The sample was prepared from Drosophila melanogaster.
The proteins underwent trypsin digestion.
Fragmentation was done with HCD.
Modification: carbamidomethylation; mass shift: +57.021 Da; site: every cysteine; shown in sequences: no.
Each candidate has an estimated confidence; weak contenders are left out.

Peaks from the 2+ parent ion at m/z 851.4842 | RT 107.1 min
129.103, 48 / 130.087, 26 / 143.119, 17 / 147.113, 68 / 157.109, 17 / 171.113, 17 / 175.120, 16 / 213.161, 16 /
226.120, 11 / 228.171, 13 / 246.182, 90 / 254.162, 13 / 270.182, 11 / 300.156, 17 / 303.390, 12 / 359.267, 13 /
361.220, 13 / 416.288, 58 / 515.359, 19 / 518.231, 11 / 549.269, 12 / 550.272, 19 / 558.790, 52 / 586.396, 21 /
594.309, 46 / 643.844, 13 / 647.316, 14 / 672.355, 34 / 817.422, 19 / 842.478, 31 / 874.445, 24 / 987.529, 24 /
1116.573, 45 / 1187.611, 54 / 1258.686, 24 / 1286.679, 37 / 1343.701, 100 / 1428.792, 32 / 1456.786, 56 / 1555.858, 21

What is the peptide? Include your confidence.
RPYTEGLGLEAVGIVK
How sure: 99%
Competing matches: none in contention

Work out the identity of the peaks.
129.103 = y(1)-H2O+, 130.087 = y(1)-NH3+, 143.119 = GL-CO internal, 147.113 = y(1)+, 171.113 = GL internal, 213.161 = IV internal, 228.171 = y(2)-H2O+, 246.182 = y(2)+, 254.162 = b(2)+, 270.182 = VGI internal, 300.156 = EGL internal, 359.267 = y(3)+, 416.288 = y(4)+, 515.359 = y(5)+, 550.272 = b(10)-NH3++, 558.790 = b(10)++, 586.396 = y(6)+, 594.309 = b(11)++, 643.844 = b(12)++, 647.316 = b(5)+, 672.355 = b(13)++, 817.422 = b(7)+, 842.478 = parent-H2O++, 874.445 = b(8)+, 987.529 = b(9)+, 1116.573 = b(10)+, 1187.611 = b(11)+, 1258.686 = a(12)+, 1286.679 = b(12)+, 1343.701 = b(13)+, 1428.792 = a(14)+, 1456.786 = b(14)+, 1555.858 = b(15)+

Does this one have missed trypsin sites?
No, none.

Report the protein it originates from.
Dihydrolipoyl dehydrogenase (Dld, Q9VVL7), residues 311 to 326.

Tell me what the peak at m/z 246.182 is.
m/z 246.182 represents y(2)+, namely the last 2 residues (VK), charge 1+.